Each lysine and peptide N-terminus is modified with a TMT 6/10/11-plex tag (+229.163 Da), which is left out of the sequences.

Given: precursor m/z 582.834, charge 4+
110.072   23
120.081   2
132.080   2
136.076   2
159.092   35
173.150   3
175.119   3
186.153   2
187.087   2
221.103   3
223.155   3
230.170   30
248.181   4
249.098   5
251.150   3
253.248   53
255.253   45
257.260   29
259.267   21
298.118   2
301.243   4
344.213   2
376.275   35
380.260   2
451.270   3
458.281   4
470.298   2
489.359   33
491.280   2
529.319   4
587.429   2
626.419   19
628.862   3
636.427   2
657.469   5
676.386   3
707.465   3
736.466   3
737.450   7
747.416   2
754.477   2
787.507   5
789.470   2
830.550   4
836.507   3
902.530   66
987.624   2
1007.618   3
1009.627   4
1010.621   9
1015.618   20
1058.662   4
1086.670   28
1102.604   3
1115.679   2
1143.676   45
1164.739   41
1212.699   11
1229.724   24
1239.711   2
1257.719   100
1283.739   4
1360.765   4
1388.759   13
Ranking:
1) KAEDLAGNMWQHLK, probability 99%
PTMs: only the fixed ones
Calculated monoisotopic mass: 2327.3029 Da
Share of listed intensity explained: 59%
Bonds covered: 11 of 13
From protein: Cleavage polyadenylation factor subunit fip1 (KIW84_051560, A0A9D4WMP9)
Residues whose order the peaks leave open: A2-E3, A6-G7
Fragment ions:
mz,ion
1257.719,b8
902.530,b4
1143.676,b7
159.092,immonium W
376.275,y1
489.359,y2
230.170,whole tag
1229.724,a8
110.072,immonium H
1015.618,b5
626.419,y3
1388.759,b9
737.450,y4-NH3
787.507,b3
1360.765,a9
736.466,y4-H2O
251.150,int. HL
223.155,int. HL-CO
587.429,b1
1239.711,b8-H2O
754.477,y4
987.624,a5
1115.679,a7

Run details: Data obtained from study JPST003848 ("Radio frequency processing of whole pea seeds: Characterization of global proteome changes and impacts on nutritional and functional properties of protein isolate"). Sample: Lathyrus oleraceus subsp. oleraceus. Sample details: material: seed protein isolate. The protein sample was treated with trypsin for digestion. The data come from Q Exactive.